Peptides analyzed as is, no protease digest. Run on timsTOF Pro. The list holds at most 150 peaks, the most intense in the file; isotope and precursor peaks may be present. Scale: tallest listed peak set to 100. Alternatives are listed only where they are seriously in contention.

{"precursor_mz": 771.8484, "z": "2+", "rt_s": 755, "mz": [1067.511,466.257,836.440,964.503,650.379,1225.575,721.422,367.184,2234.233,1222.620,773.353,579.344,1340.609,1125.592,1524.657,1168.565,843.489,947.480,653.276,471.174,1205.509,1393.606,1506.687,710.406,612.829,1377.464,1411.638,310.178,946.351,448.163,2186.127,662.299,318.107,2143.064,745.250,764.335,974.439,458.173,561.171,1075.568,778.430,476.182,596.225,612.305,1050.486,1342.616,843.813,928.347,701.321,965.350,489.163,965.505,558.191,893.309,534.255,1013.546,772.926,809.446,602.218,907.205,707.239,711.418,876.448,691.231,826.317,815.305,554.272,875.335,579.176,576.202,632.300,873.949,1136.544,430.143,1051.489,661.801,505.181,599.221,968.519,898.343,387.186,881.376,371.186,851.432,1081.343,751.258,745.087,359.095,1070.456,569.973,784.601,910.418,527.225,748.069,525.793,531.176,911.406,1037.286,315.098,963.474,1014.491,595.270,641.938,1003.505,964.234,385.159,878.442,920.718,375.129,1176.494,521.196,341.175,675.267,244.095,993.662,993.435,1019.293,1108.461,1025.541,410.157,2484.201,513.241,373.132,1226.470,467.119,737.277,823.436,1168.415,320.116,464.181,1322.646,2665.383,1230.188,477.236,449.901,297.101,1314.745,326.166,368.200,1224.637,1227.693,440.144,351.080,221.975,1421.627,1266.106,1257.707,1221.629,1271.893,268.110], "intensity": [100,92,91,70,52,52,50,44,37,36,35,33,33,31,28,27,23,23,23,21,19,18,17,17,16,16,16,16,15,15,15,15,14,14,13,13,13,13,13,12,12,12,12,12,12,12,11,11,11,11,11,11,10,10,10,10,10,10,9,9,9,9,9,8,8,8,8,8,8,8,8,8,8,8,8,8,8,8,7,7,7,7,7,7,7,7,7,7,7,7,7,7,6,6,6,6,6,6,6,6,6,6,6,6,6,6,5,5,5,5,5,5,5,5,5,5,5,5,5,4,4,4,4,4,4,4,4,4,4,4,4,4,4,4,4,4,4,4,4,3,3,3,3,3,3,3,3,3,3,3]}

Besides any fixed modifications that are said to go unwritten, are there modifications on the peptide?
No, nothing to report.

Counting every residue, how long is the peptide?
Number of residues: 15.

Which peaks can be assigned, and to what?
| m/z | ion |
|---|---|
| 310.178 | y2 |
| 466.257 | y4 |
| 579.344 | y5 |
| 650.379 | y6 |
| 721.422 | y7 |
| 836.440 | y8 |
| 964.503 | y9 |
| 1067.511 | y10 |
| 534.255 | y10(2+) |
| 1168.565 | y11 |
| 1225.575 | y12 |
| 1340.609 | y13 |
| 1411.638 | y14 |
| 318.107 | b3 |
| 375.129 | b4 |
| 476.182 | b5 |
| 579.176 | b6 |
| 707.239 | b7 |
| 893.309 | b9 |
| 1176.494 | b12 |
| 947.480 | y9-NH3 |
| 1050.486 | y10-NH3 |
| 661.801 | y13-H2O(2+) |
| 662.299 | y13-NH3(2+) |
| 1393.606 | y14-H2O |
| 458.173 | b5-H2O |
| 561.171 | b6-H2O |
| 946.351 | b10-H2O |
| 371.186 | internal DAAI |
| 965.505 | y9 M+1 |
| 1051.489 | y10-NH3 M+1 |

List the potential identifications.
MADGTCQDAAIVGYK, probability 0.99

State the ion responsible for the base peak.
That's y10 at m/z 1067.511, in other words the last 10 residues (CQDAAIVGYK), charge 1+.

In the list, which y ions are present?
y2, y4, y5, y6, y7, y8, y9, y10, y11, y12, y13 and y14.

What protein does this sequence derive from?
Profilin-1 (Pfn1, P62962), residues 12 to 26.

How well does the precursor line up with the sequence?
The theoretical value, m/z 771.8500, yields a relative error of -2.1 ppm.